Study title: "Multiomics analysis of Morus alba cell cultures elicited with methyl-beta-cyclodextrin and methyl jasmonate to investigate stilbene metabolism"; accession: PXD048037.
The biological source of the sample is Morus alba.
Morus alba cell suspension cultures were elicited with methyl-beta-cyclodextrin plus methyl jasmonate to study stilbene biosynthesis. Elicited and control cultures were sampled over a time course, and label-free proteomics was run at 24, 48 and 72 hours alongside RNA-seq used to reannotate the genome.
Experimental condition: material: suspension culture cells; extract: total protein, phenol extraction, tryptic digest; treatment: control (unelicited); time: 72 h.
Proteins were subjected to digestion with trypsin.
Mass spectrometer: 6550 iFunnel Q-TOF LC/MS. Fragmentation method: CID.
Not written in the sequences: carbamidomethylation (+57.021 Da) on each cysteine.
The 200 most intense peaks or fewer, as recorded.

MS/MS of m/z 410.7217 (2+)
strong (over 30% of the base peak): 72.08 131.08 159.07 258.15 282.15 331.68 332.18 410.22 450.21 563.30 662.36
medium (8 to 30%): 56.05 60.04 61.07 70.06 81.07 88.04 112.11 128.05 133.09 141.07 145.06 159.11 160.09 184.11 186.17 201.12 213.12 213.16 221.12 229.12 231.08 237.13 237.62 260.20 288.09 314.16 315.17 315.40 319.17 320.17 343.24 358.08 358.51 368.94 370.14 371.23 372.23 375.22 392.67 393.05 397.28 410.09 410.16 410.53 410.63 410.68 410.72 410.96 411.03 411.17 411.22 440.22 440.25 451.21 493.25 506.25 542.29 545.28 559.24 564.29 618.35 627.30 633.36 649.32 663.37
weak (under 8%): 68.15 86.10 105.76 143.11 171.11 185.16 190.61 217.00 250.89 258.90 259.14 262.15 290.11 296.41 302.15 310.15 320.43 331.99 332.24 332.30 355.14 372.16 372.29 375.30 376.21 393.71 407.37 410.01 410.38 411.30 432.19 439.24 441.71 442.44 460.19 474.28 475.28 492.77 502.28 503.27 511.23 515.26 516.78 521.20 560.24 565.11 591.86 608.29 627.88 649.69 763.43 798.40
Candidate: SAVIMGSR
Match confidence: 95%
Molecular formula: C33H61N11O11S
Error: +1.9 ppm
Intensity explained: 34%
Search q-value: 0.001
Observed mass: 819.429 Da
Termini: one end was not made by the enzyme
Order not fixed by the main ion series: S1-A2, S7-R8
Identified fragments:
60.04: a1
72.08: V immonium
86.10: L/I immonium
141.07: b2-H2O
159.07: b2
258.15: b3
262.15: y2
282.15: y5²⁺
302.15: y3-NH3
319.17: y3
331.68: y6²⁺
332.18: y6²⁺ M+1
371.23: b4
410.72: precursor²⁺
450.21: y4
451.21: y4 M+1
474.28: a5
502.28: b5
545.28: y5-H2O
563.30: y5
662.36: y6
663.37: y6 M+1